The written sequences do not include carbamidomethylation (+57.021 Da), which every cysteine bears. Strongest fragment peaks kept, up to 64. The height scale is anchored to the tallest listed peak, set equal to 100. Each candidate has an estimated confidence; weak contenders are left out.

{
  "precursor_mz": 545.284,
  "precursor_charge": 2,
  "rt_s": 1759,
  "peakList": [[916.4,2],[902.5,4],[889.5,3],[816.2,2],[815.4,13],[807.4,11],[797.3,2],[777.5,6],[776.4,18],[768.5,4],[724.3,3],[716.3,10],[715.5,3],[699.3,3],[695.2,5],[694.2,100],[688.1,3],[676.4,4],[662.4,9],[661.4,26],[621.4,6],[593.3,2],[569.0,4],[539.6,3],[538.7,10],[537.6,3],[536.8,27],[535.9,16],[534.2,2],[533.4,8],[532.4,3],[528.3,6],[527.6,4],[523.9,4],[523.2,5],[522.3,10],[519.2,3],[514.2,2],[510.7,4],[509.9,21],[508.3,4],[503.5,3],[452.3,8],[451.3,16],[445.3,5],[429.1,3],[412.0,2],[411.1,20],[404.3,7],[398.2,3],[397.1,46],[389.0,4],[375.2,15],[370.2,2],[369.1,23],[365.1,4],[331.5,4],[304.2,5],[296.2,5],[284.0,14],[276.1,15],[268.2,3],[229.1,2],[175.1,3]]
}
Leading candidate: EAIDPIFER, probability 99%
Modified residues: none
Monoisotopic mass: 1088.5502 Da
Explained intensity: 22%
Cleavages seen: 6 of 8
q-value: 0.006
Protein's organism: Eubacterium limosum
Order not fixed by the main ion series: E1-A2, P5-I6
Annotation: y1 = 175.1, b3-H2O = 296.2, y2 = 304.2, b4-H2O = 411.1, b4-H2O 13C = 412.0, b4 = 429.1, y3 = 451.3, b5-H2O = 508.3, b6-H2O = 621.4, y5 = 661.4, y5 13C = 662.4, b7-H2O = 768.5, y6 = 776.4, y6 13C = 777.5, y7 = 889.5

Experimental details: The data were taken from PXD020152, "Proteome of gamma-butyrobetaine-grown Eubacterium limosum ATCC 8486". Biological source: Eubacterium limosum. Recorded for this sample: strain: ATCC 8486; genome: CP019962.1; material: cells; treatment: gamma-butyrobetaine as growth substrate; dose: 50 mM; medium: defined anaerobic low salt medium. The sample was digested using trypsin. The spectra were recorded on Orbitrap Fusion. Fragment tolerance: 0.5 m/z.